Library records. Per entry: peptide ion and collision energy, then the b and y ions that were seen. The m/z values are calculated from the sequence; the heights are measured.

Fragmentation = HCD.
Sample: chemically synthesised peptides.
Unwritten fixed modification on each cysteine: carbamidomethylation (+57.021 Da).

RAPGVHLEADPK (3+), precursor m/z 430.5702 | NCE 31
147.113		23 "y1"
228.146		4 "b2"
244.166		100 "y2"
309.677		82 "b6++"
359.193		1 "y3"
366.219		24 "b7++"
382.220		4 "b4"
430.741		44 "b8++"
466.259		16 "b9++"
481.288		47 "b5"
523.773		59 "b10++"
559.272		2 "y5"
618.347		25 "b6"
672.356		2 "y6"
731.431		2 "b7"

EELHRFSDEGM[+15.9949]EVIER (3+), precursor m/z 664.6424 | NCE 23
175.119		42 "y1"
259.092		56 "b2"
304.162		32 "y2"
396.700		18 "y6++"
417.246		67 "y3"
425.210		18 "y7++"
507.736		71 "b8++"
516.314		24 "y4"
572.257		58 "b9++"
600.768		19 "b10++"
645.357		66 "y5"
738.807		51 "b12++"
742.346		75 "y12++"
788.341		53 "b13++"
810.875		100 "y13++"
849.413		50 "y7"
867.417		86 "y14++"
978.456		32 "y8"

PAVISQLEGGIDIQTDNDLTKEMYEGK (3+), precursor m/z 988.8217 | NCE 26
147.113		8 "y1"
169.097		57 "b2"
204.134		19 "y2"
268.166		100 "b3"
333.177		8 "y3"
381.250		40 "b4"
468.282		11 "b5"
496.240		17 "y4"
596.340		25 "b6"
709.424		12 "b7"
756.323		16 "y6"
772.351		12 "y13++"
836.380		8 "y14++"
838.467		15 "b8"
884.418		11 "y7"
892.922		16 "y15++"
950.436		16 "y16++"
985.466		10 "y8"
1035.488		12 "y18++"
1063.999		46 "y19++"
1098.550		16 "y9"
1128.521		50 "y20++"
1169.592		8 "b22++"
1185.062		39 "y21++"
1249.092		15 "y22++"
1292.608		48 "y23++"
1327.620		13 "y11"
1349.150		27 "y24++"
1398.684		12 "y25++"
1543.694		13 "y13"
1671.753		9 "y14"

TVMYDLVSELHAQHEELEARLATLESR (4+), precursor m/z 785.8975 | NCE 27
175.119		4 "y1"
201.123		73 "b2"
262.151		9 "y2"
332.164		17 "b3"
495.227		6 "b4"
508.796		8 "y9++"
573.317		1 "y10++"
610.254		3 "b5"
618.322		2 "y16+++"
629.859		2 "y11++"
664.008		4 "y17+++"
676.362		2 "y6"
701.703		5 "y18+++"
744.717		5 "y19+++"
758.902		3 "y13++"
773.728		35 "y20+++"
789.446		3 "y7"
806.751		32 "y21+++"
827.431		3 "y14++"
844.445		21 "y22+++"
882.788		46 "y23+++"
891.461		5 "y15++"
926.979		4 "y16++"
937.142		57 "y24+++"
980.822		100 "y25+++"
995.509		8 "y17++"
1160.088		7 "y20++"
1209.622		4 "y21++"

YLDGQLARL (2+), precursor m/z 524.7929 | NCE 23
132.102		1 "y1"
277.155		30 "b2"
288.203		4 "y2"
359.240		8 "y3"
386.719		1 "y7++"
392.182		10 "b3"
443.261		3 "y8++"
449.203		1 "b4"
459.246		6 "b8++"
472.324		10 "y4"
577.262		3 "b5"
600.383		4 "y5"
657.404		17 "y6"
690.346		2 "b6"
761.383		1 "b7"
772.431		100 "y7"
885.515		9 "y8"

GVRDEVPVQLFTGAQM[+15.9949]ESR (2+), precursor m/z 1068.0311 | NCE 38
175.119		90 "y1"
262.151		63 "y2"
313.198		30 "b3"
391.194		15 "y3"
428.225		62 "b4"
557.268		100 "b5"
656.336		54 "b6"
852.457		12 "b8"
980.516		45 "b9"
1093.600		12 "b10"
1240.668		12 "b11"

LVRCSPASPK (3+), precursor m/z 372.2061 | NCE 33
147.113		28 "y1"
244.166		100 "y2"
250.147		27 "y5++"
331.198		39 "y3"
369.261		8 "b3"
402.235		16 "y4"
451.729		30 "y8++"
499.287		44 "y5"
501.263		59 "y9++"
529.292		10 "b4"
616.324		27 "b5"

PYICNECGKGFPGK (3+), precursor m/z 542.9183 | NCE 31
147.113		31 "y1"
204.134		20 "y2"
261.123		79 "b2"
301.187		100 "y3"
345.700		4 "y7++"
374.207		14 "b3"
425.716		15 "y8++"
448.255		7 "y4"
490.237		4 "y9++"
505.277		27 "y5"
534.238		12 "b4"
547.258		10 "y10++"
590.250		6 "b10++"
627.274		79 "y11++"
633.372		3 "y6"
648.281		6 "b5"
663.784		4 "b11++"
683.816		91 "y12++"
690.393		16 "y7"
740.821		3 "b13++"
765.347		47 "y13++"
777.324		9 "b6"
850.424		22 "y8"
937.354		2 "b7"
979.467		9 "y9"
1093.510		19 "y10"
1253.540		12 "y11"

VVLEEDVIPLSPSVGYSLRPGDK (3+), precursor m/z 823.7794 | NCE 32
147.113		5 "y1"
199.144		64 "b2"
262.140		2 "y2"
312.228		16 "b3"
343.203		2 "y6++"
416.214		13 "y4"
441.271		8 "b4"
570.313		5 "b5"
572.315		4 "y5"
589.812		3 "y11++"
638.338		33 "y12++"
681.854		32 "y13++"
685.340		16 "b6"
738.396		5 "y14++"
772.431		10 "y7"
784.409		9 "b7"
786.923		100 "y15++"
843.465		25 "y16++"
897.493		4 "b8"
935.495		7 "y8"
950.512		4 "y18++"
992.516		32 "y9"
1015.034		2 "y19++"
1091.584		9 "y10"
1178.616		8 "y11"
1275.669		54 "y12"
1362.701		21 "y13"
1475.785		5 "y14"
1572.838		49 "y15"
1685.922		2 "y16"